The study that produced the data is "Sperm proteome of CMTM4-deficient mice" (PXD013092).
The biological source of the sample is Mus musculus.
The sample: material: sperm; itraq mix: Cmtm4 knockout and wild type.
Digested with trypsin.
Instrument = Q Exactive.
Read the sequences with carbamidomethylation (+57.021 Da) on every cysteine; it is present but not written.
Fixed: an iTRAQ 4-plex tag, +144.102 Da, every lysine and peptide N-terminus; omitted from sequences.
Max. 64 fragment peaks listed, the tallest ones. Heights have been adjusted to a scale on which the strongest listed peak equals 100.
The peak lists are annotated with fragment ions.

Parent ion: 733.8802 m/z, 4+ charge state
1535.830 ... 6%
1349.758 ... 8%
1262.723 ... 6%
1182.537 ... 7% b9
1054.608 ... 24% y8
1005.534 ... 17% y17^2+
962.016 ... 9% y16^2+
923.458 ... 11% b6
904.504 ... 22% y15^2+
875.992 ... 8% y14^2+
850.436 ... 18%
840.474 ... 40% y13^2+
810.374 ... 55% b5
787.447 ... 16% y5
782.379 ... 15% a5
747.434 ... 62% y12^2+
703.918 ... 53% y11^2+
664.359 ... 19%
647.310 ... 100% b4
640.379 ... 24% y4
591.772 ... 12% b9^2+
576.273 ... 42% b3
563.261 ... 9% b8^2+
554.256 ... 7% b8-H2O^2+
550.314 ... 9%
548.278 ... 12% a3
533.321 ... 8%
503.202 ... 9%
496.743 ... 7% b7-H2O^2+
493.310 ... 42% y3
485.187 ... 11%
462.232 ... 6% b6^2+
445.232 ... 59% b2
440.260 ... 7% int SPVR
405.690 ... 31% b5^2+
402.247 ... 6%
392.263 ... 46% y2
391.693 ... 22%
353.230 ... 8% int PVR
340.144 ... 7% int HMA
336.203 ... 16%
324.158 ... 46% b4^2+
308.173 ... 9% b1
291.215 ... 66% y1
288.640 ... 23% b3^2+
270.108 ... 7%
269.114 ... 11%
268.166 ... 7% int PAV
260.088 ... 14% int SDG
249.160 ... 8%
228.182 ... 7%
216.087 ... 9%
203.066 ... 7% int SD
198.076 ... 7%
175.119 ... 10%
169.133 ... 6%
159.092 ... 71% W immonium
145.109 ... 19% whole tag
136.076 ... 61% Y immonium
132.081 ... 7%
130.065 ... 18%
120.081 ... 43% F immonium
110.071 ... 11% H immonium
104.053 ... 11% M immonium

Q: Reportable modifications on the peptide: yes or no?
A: The answer is no.

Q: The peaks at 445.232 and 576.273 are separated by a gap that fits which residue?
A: Subtraction gives 131.041, which matches the residue mass of methionine (M) (131.040).

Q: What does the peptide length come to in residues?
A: 23 residues.

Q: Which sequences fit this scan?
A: YHMAYLSDGAWSPVRPAVFFTTK [very strong]

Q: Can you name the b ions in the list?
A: b1, b2, b3, b4, b5, b6, b8 and b9.

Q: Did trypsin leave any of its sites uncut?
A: No missed sites.

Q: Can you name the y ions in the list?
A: y1, y2, y3, y4, y5, y8, y11, y12, y13, y14, y15, y16 and y17.

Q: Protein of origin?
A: Dynein axonemal intermediate chain 2 (Dnai2, A2AC93), residues 405 to 427.